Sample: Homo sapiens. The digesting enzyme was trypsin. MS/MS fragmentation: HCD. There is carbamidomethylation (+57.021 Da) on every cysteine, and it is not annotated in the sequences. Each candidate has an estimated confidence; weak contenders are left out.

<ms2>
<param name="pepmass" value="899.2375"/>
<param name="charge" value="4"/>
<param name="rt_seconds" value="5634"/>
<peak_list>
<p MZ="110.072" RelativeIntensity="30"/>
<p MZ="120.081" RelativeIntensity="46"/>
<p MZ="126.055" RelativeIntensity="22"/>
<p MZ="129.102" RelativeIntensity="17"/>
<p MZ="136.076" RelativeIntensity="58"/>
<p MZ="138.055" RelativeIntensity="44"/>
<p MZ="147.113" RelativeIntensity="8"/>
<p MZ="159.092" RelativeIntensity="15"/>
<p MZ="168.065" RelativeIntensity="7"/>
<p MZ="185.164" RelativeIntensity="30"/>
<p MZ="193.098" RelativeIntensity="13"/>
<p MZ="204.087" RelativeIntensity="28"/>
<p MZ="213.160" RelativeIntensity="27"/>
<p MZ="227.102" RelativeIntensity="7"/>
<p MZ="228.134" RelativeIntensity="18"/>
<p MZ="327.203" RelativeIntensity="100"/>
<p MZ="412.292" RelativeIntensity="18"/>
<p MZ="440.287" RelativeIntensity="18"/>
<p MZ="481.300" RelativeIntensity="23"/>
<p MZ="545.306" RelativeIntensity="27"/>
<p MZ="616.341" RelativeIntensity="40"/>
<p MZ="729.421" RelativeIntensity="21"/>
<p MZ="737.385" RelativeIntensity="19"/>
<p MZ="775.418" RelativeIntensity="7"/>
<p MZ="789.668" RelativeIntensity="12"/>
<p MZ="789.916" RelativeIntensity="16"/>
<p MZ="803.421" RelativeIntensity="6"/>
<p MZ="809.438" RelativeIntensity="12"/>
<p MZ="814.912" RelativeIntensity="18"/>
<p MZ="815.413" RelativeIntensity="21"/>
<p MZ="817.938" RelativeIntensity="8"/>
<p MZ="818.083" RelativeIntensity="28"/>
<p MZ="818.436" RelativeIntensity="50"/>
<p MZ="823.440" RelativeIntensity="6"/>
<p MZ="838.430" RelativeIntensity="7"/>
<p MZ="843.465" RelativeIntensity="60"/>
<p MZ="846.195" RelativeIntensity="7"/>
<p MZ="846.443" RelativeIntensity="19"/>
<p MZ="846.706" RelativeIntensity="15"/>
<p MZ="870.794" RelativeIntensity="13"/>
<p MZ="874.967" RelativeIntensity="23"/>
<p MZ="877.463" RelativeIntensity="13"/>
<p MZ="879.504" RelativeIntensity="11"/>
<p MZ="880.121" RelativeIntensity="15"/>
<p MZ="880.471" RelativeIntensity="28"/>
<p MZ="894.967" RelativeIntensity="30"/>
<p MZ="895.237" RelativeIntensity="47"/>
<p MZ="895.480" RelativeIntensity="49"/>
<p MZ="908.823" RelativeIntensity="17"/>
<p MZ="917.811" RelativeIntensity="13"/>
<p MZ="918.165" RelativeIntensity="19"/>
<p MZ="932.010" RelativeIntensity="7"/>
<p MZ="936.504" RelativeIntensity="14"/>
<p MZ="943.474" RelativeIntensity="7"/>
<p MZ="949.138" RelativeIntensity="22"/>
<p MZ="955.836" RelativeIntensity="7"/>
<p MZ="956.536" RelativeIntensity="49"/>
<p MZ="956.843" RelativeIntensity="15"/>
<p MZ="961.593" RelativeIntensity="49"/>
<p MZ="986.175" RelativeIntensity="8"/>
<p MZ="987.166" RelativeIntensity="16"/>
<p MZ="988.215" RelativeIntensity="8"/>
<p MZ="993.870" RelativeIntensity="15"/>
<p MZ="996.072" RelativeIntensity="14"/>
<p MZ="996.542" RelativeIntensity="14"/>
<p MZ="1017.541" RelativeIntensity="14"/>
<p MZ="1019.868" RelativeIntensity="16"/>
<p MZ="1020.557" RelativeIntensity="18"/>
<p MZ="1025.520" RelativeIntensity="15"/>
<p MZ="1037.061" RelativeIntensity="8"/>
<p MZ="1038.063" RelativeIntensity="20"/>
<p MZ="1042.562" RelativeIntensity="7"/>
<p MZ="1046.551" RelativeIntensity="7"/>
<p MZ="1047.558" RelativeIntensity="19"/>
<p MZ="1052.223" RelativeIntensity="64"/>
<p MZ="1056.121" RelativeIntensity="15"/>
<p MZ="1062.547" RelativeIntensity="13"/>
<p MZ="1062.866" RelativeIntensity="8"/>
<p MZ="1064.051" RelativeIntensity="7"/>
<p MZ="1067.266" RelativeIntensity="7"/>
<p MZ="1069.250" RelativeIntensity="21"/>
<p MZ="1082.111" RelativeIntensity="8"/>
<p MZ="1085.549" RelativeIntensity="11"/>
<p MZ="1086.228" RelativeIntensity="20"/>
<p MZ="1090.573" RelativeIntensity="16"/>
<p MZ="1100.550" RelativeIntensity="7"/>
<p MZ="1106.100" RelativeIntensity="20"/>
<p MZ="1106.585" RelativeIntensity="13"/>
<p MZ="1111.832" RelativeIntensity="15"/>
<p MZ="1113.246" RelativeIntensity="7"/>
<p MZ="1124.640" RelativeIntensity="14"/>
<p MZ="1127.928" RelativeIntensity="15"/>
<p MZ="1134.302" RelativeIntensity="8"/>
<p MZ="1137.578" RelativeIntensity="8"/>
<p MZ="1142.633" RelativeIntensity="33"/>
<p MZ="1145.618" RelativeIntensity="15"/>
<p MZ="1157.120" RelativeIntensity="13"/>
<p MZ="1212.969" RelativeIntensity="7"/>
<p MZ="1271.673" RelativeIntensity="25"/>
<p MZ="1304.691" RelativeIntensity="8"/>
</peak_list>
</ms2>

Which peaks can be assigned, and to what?
327.203 b3 | 1052.223 y28³⁺ | 843.465 y8 | 956.536 y9 | 616.341 y6 | 1142.633 y10 | 185.164 a2 | 894.967 precursor-NH3⁴⁺ | 110.072 H immonium | 545.306 y5 | 213.160 b2 | 1271.673 y11 | 729.421 y7 | 737.385 b20³⁺ | 846.443 y30⁴⁺+i | 440.287 b4 | 412.292 a4 | 129.102 y1-H2O | 1019.868 y27³⁺ | 1145.618 y20²⁺ | 159.092 W immonium | 880.121 b23³⁺ | 1127.928 y30³⁺ | 996.072 y17²⁺ | 917.811 b24³⁺ | 147.113 y1 | 1037.061 b19²⁺ | 1304.691 b12 | 955.836 b25³⁺ | 846.195 y30⁴⁺ | 932.010 y16²⁺

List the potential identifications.
VLNLPHNSIGCVEGLKELVHLEWLNLAGNNLK
ID confidence: 0.99